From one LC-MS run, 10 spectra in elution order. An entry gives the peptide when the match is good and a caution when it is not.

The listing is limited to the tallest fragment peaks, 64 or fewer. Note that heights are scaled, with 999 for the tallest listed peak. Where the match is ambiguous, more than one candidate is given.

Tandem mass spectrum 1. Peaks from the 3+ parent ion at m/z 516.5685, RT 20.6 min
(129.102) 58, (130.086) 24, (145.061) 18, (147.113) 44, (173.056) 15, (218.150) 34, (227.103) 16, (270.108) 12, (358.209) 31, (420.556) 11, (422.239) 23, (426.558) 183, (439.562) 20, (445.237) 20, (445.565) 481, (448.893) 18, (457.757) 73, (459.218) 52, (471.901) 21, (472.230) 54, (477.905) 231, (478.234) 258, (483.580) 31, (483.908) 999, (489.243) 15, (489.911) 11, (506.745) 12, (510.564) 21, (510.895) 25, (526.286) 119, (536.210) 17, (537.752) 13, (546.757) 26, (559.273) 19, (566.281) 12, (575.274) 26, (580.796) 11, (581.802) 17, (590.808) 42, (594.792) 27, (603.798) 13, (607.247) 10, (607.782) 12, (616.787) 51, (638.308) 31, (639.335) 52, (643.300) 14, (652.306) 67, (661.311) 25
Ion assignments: {"y1 +K": 147.11, "y2 +A": 218.15, "y9++": 506.75, "y12+++ +PEH": 459.22, "b2 +DG": 173.06, "b3 +P": 270.11, "b5 +EH": 536.21, "b6 +A": 607.25, "b9++ +TRL": 489.24, "b10++ +N(deam)": 546.76, "y1-H2O": 129.10, "y1-NH3": 130.09, "y4-H3PO4": 358.21, "y8-H3PO4++": 422.24, "y9-H3PO4++": 457.76, "y10-H3PO4++": 526.29, "y11-H3PO4++": 590.81, "y12-H3PO4++": 639.34, "b10-H2O++": 537.75, "b12-H3PO4++": 616.79, "b13-H3PO4++": 652.31, "a2": 145.06, "p-H3PO4+++": 483.91, "p-H2O+++": 510.56, "p-NH3+++": 510.90, "internal PE": 227.10}
Proposed sequence: DGPEHATRLN(deam)GT(ph)AK, probability 0.85

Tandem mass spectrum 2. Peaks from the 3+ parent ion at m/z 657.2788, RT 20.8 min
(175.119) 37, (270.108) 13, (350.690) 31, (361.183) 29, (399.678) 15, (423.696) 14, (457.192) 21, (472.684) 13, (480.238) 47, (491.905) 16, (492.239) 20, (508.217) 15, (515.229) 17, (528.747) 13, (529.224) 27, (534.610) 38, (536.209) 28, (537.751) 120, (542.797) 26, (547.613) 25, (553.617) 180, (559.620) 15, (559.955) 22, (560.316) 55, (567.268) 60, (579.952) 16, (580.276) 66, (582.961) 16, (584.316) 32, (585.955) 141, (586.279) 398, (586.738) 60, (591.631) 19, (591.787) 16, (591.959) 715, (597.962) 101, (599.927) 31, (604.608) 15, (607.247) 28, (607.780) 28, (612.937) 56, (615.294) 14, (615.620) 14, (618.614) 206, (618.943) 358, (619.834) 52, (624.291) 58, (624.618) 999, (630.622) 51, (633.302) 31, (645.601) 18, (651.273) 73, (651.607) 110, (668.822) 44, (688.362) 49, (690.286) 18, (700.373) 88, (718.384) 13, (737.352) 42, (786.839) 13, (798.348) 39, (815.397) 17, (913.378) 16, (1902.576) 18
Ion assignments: {"y1 +R": 175.12, "y3 +GE": 361.18, "y5 +AK": 560.32, "y7 +GT(ph)": 798.35, "y7++": 399.68, "y8 +N(deam)": 913.38, "y8++": 457.19, "y10++ +RL": 591.79, "y15+++": 599.93, "b3 +DGP": 270.11, "b5 +EH": 536.21, "b6 +A": 607.25, "b8++ +T(ph)R": 472.68, "b9++ +L": 529.22, "b10++ +N(deam)": 586.74, "y7-H3PO4": 700.37, "y7-H3PO4++": 350.69, "y8-H3PO4": 815.40, "y10-H3PO4++": 542.80, "y11-H3PO4++": 633.30, "y12-H3PO4++": 668.82, "y13-H3PO4++": 737.35, "b7-H3PO4": 690.29, "b8-H3PO4++": 423.70, "b9-H3PO4++": 480.24, "b10-H3PO4++": 537.75, "a5": 508.22, "p-H3PO4+++": 624.62, "p-H2O+++": 651.27, "p-NH3+++": 651.61}
Proposed sequence: DGPEHAT(ph)RLN(deam)GT(ph)AKGER, probability 0.90

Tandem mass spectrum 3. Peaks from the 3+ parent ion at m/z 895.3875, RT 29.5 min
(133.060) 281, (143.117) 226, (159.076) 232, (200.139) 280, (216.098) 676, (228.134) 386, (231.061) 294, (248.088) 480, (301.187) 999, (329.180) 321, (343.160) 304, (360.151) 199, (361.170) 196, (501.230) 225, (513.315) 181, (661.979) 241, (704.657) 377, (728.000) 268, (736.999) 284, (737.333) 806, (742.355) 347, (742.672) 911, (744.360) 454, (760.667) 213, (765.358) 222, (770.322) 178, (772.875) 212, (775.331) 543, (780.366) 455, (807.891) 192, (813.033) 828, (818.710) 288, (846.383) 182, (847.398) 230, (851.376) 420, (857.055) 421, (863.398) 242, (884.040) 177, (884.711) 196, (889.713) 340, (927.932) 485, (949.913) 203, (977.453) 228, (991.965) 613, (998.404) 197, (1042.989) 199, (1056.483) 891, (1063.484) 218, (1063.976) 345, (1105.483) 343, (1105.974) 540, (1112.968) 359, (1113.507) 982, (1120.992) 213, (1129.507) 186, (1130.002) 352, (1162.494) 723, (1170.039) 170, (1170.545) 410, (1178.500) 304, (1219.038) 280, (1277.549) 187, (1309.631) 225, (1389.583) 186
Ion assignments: {"y1 +N": 133.06, "y2 +D": 248.09, "y3 +L": 361.17, "y22++": 1178.50, "b2 +TG": 159.08, "b3 +G": 216.10, "b4 +I": 329.18, "b6 +GD": 501.23, "b8 +SR": 744.36, "b13": 1309.63, "b16++ +PHA": 807.89, "b22++": 1105.48, "b23++ +N": 1162.49, "b24++ +L": 1219.04, "y2-NH3": 231.06, "y3-H2O": 343.16, "y13-H3PO4": 1277.55, "y22-H3PO4++": 1129.51, "b20-H3PO4++": 927.93, "b21-H3PO4++": 991.97, "b22-H3PO4++": 1056.48, "b23-H3PO4++": 1113.51, "b24-H3PO4++": 1170.04, "a4": 301.19, "p-NH3+++": 889.71, "internal NL-CO": 200.14, "internal NL": 228.13, "y22-H3PO4++ isotope": 1130.00, "b24-H3PO4++ isotope": 1170.55}
Proposed sequence: TGGIGDSRPPSFHPHAGGGS(ph)QENLDN, probability 0.99

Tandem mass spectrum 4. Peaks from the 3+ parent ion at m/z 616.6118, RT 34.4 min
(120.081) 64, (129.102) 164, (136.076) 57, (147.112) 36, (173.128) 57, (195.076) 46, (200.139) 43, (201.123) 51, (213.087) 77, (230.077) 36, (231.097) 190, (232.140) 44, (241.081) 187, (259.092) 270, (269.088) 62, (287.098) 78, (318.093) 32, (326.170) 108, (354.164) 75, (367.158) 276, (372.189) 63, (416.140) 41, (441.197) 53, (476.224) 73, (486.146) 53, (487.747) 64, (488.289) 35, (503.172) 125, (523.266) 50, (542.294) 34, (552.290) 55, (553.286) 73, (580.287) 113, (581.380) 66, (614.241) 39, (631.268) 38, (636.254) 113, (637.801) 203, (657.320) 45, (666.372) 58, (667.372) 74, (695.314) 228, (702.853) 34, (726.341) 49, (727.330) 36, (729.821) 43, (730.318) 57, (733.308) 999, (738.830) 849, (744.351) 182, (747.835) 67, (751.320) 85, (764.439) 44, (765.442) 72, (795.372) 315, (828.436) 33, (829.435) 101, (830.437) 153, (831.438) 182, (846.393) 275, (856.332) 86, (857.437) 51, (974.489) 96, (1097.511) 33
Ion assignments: {"y2 +GR": 232.14, "y4 +FN(-nh3)": 476.22, "y5 +C(cam)": 636.25, "y6 +P": 733.31, "y6++": 367.16, "y7 +L": 846.39, "y8 +K": 974.49, "y8++": 487.75, "y9++ +A": 523.27, "y10++ +N": 580.29, "y11++ +D": 637.80, "y12++ +D": 695.31, "y13++ +S": 738.83, "y14++ +I": 795.37, "b2 +EE": 259.09, "y13-H2O++": 729.82, "y13-NH3++": 730.32, "b2-H2O": 241.08, "b3-H2O": 354.16, "b4-H2O": 441.20, "b8-H2O": 856.33, "b10-H2O": 1097.51, "a2": 231.10, "internal IS-CO": 173.13, "internal AK": 200.14, "internal IS": 201.12, "internal DN": 230.08, "internal SDD": 318.09, "internal DDNA": 416.14, "Imm-F": 120.08}
Proposed sequence: EEISDDNAKLPC(cam)FN(-nh3)GR, probability 0.75

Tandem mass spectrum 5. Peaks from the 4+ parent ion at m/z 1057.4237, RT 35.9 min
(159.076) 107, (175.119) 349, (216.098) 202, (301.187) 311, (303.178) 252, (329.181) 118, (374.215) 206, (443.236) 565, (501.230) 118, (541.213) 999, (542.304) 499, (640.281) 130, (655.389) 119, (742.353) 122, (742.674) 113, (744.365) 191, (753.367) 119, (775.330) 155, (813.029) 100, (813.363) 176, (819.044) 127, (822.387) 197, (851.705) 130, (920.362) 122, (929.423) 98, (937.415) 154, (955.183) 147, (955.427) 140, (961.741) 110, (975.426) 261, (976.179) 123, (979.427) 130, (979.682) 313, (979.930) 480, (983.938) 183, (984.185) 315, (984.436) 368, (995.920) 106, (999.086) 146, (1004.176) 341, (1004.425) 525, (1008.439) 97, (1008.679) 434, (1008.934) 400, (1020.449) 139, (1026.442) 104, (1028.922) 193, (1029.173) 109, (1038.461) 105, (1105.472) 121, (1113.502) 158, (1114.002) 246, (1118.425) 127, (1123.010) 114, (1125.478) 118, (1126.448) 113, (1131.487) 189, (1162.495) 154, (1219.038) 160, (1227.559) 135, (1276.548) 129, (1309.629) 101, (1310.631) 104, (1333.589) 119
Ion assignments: {"y1 +R": 175.12, "y2 +Q": 303.18, "y3 +A": 374.22, "y4 +S(ph)": 541.21, "y5 +V": 640.28, "y6 +L": 753.37, "y7 +S(ph)": 920.36, "b2 +TG": 159.08, "b3 +G": 216.10, "b4 +I": 329.18, "b6 +GD": 501.23, "b8 +SR": 744.37, "b13": 1309.63, "b22++": 1105.47, "b23++ +N": 1162.50, "b23+++": 775.33, "b24++ +L": 1219.04, "b24+++": 813.03, "b25++ +D": 1276.55, "y4-H3PO4": 443.24, "y5-H3PO4": 542.30, "y6-H3PO4": 655.39, "y7-H3PO4": 822.39, "y8-H3PO4": 937.42, "y9-H3PO4": 1038.46, "y9-H2O": 1118.43, "b23-H3PO4++": 1113.50, "b25-H3PO4++": 1227.56, "a4": 301.19, "b24+++ isotope": 813.36, "b23-H3PO4++ isotope": 1114.00, "b13 isotope": 1310.63}
Proposed sequence: TGGIGDSRPPSFHPHAGGGS(ph)QENLDNDT(ph)ETDS(ph)LVS(ph)AQR, probability 0.60; TGGIGDSRPPSFHPHAGGGS(ph)QENLDNDTET(ph)DS(ph)LVS(ph)AQR, probability 0.20

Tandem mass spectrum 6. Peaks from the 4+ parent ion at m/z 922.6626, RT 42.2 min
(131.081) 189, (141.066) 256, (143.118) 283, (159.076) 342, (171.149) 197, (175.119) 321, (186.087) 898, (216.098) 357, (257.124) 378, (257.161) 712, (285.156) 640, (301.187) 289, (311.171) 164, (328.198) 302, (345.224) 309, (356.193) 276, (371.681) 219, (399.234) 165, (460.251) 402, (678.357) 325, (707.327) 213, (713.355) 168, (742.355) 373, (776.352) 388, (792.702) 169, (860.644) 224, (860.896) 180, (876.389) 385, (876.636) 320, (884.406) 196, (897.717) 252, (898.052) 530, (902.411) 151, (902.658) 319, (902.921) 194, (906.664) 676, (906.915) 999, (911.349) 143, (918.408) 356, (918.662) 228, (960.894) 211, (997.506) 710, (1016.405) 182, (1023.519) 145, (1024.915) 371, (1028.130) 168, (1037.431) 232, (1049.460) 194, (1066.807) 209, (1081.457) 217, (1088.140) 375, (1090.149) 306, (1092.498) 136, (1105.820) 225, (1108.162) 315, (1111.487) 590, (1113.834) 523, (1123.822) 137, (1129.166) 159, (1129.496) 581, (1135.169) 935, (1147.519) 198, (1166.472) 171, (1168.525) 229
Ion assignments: {"y1 +R": 175.12, "y3 +AV": 345.22, "y4 +D": 460.25, "b3 +GGA": 186.09, "b4 +V": 285.16, "b5 +A": 356.19, "b11": 997.51, "b15++": 707.33, "y2-NH3": 257.16, "y3-NH3": 328.20, "internal RIE": 399.23}
Proposed sequence: GGAVAADGRIEPGDM(ox)LLQVNDVNFENMS(ph)NDDAVR via the M+2 peak, probability 0.30; GGAVAADGRIEP(ox)GDMLLQVNDVNFENMS(ph)NDDAVR via the M+2 peak, probability 0.05; GGAVAADGRIEPGDMLLQVNDVNFENM(ox)S(ph)NDDAVR via the M+2 peak, probability 0.05

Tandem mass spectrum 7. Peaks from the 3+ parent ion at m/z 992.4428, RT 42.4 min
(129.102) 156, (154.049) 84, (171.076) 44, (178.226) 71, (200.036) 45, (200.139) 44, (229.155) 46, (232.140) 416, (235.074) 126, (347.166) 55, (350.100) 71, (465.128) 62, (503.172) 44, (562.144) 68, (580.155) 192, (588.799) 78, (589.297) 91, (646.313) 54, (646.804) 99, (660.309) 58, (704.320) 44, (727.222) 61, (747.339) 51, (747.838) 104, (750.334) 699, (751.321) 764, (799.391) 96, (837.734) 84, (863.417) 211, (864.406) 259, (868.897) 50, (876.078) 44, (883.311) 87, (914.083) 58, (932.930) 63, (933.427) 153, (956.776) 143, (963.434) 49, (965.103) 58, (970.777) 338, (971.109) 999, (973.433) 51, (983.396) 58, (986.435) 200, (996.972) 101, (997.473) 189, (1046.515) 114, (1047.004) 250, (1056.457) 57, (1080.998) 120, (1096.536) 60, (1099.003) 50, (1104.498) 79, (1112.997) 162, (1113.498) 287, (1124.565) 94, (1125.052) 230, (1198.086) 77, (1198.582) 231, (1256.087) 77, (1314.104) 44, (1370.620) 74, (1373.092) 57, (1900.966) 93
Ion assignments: {"y2 +GR": 232.14, "y3 +N(deam)": 347.17, "y6 +PC(cam)F": 751.32, "y7 +L": 864.41, "y10++ +NAK": 589.30, "y11++ +D": 646.80, "y12++ +D": 704.32, "y13++ +S": 747.84, "y15++ +EI": 868.90, "y16++ +E": 933.43, "y17++ +K": 997.47, "y18++ +V": 1047.00, "y19++ +V": 1096.54, "y20++ +G": 1125.05, "y21++ +F": 1198.58, "y22++ +D": 1256.09, "y23+++ +D": 876.08, "y25+++ +M(ox)D": 963.43, "b2 +SM(ox)": 235.07, "b3 +D": 350.10, "b4 +D": 465.13, "b5 +D": 580.16, "b6 +F": 727.22, "b8 +GV": 883.31, "b19++": 1056.46, "b20++ +L": 1113.00, "y9-NH3": 1046.52, "b2-CH4SO": 171.08, "b5-H2O": 562.14, "b18-H2O++": 983.40, "b20-NH3++": 1104.50, "p-CH4SO+++": 971.11, "p-H2O+++": 986.44, "internal AK": 200.14, "b20++ isotope": 1113.50}
Proposed sequence: SM(ox)DDDFGVVKEEISDDNAKLPC(cam)FN(deam)GR, probability 0.99

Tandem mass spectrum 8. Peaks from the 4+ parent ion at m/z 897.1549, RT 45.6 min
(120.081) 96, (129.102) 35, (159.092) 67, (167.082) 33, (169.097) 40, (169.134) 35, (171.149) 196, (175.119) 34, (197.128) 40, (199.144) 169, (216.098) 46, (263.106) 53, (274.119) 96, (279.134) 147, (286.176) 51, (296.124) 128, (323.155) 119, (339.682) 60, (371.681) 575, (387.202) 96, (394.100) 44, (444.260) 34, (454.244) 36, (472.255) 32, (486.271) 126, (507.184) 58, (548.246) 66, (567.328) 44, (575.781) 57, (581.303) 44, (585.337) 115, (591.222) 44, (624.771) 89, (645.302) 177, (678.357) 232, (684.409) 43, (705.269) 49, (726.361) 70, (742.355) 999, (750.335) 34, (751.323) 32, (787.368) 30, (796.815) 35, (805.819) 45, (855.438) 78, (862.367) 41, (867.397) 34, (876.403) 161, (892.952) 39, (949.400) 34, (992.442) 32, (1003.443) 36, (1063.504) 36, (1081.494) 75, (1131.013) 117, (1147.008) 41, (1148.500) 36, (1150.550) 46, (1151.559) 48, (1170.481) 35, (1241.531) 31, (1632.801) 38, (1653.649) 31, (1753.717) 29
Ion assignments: {"y1 +R": 175.12, "y4 +PM(ox)E": 548.25, "y5 +P": 645.30, "y5++": 323.16, "y6 +P": 742.36, "y6++": 371.68, "y7 +L": 855.44, "y10++ +PS(ph)E": 624.77, "b2 +VV": 199.14, "b3 +S": 286.18, "b4 +W": 472.26, "b5 +L": 585.34, "b6 +V": 684.41, "b16": 1632.80, "y5-CH4SO": 581.30, "y6-CH4SO": 678.36, "y6-CH4SO++": 339.68, "y10-H3PO4": 1150.55, "y10-H3PO4++": 575.78, "b4-H2O": 454.24, "b5-H2O": 567.33, "a2": 171.15, "a4": 444.26, "internal PA": 169.10, "internal SW": 274.12, "internal SWL": 387.20, "internal PS(ph)E": 394.10, "internal VSWL": 486.27, "internal PS(ph)EL": 507.18, "internal PFC(cam)AD": 591.22, "internal PFC(cam)ADN": 705.27, "Imm-F": 120.08, "Imm-W": 159.09, "y10-H3PO4 isotope": 1151.56}
Proposed sequence: VVSWLVSAEGSHPDPAPFC(cam)ADNPS(ph)ELPPPM(ox)ER via the M+1 peak, probability 0.85

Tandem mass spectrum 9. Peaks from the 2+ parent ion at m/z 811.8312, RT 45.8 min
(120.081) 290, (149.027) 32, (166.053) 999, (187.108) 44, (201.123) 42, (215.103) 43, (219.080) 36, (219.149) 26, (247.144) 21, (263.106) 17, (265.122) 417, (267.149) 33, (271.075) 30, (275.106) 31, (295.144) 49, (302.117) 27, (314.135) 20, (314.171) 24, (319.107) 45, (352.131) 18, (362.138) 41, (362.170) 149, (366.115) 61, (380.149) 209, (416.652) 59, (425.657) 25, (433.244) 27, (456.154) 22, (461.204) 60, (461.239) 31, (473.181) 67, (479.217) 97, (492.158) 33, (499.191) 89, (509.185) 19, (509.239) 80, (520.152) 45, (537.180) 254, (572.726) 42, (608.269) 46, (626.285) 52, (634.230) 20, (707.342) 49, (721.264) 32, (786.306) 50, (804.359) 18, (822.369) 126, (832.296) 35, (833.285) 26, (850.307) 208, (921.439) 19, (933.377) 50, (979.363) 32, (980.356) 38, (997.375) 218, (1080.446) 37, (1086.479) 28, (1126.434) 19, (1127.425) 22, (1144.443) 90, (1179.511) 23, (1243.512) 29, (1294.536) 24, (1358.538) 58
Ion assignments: {"y1 +M(ox)": 166.05, "y2 +V": 265.12, "y3 +D": 380.15, "y4 +V": 479.22, "y5 +F": 626.29, "y9": 1086.48, "b3 +M(diox)AM": 366.12, "b5 +GN": 537.18, "b6 +P": 634.23, "b7 +S": 721.26, "b8 +E": 850.31, "b9 +F": 997.38, "b10 +F": 1144.44, "b11 +V": 1243.51, "b12 +D": 1358.54, "y2-CH4SO": 201.12, "y3-H2O": 362.14, "y4-H2O": 461.20, "y5-H2O": 608.27, "b5-NH3": 520.15, "b8-H2O": 832.30, "b8-NH3": 833.29, "b9-H2O": 979.36, "b9-NH3": 980.36, "b10-H2O": 1126.43, "b10-NH3": 1127.43, "a5": 509.19, "internal VD-CO": 187.11, "internal VD": 215.10, "internal FV-CO": 219.15, "internal FV": 247.14, "internal FF-CO": 267.15, "internal FF": 295.14, "internal PSE": 314.14, "internal VDV": 314.17, "internal FVD": 362.17, "internal FVDV": 461.24, "internal FFVD": 509.24, "internal PSEFFV": 707.34, "Imm-F": 120.08}
Proposed sequence: M(diox)AMGNPSEFFVDVM(ox), probability 0.65; MAM(diox)GNPSEFFVDVM(ox), probability 0.25

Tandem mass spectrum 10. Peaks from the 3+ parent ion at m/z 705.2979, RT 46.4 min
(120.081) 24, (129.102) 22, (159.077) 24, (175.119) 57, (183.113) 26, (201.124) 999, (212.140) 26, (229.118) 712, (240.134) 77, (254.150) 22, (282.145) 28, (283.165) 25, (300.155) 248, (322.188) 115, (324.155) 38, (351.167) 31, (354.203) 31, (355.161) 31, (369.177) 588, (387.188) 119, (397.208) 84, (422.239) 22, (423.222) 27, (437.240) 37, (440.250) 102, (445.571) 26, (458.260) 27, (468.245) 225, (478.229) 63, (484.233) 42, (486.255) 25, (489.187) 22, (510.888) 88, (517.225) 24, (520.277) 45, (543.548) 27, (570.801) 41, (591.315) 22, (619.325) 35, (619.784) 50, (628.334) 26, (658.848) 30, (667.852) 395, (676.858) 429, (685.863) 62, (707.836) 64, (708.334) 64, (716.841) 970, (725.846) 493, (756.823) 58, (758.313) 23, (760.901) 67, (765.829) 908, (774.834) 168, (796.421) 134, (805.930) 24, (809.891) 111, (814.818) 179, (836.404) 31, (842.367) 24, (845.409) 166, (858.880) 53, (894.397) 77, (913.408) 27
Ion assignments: {"y1 +R": 175.12, "y2 +F": 322.19, "y3 +S(ph)": 489.19, "y12++": 814.82, "b2 +DL": 229.12, "b3 +A": 300.16, "b4 +S": 387.19, "b5 +V": 486.26, "y6-H3PO4": 842.37, "y7-H3PO4": 913.41, "y12-H3PO4++": 765.83, "y14-H3PO4++": 858.88, "y15-H3PO4++": 894.40, "b3-H2O": 282.15, "b4-H2O": 369.18, "b5-H2O": 468.25, "a2": 201.12, "a5": 458.26, "internal AS": 159.08, "internal PPE": 324.16, "internal VPPE": 423.22, "internal PPEL": 437.24, "Imm-F": 120.08}
Proposed sequence: DLASVPPELT(ph)AS(ph)RQS(ph)FR, probability 0.75; DLAS(ph)VPPELTAS(ph)RQS(ph)FR, probability 0.10

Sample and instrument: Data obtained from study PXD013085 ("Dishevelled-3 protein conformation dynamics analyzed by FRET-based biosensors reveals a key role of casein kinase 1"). The biological source of the sample is Homo sapiens. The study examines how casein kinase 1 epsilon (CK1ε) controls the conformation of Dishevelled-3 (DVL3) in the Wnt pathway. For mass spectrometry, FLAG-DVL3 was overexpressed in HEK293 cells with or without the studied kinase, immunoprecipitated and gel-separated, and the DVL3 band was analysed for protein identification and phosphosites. Recorded for this sample: strain: HEK293; material: immunoprecipitated FLAG-DVL3 gel band from cells; genotype: FLAG-DVL3 overexpression; extract: TiO2 phosphopeptide enrichment; method: nanoLC-MS/MS DDA HCD, 65 min gradient. For digestion, trypsin was used. The fragmentation method was HCD.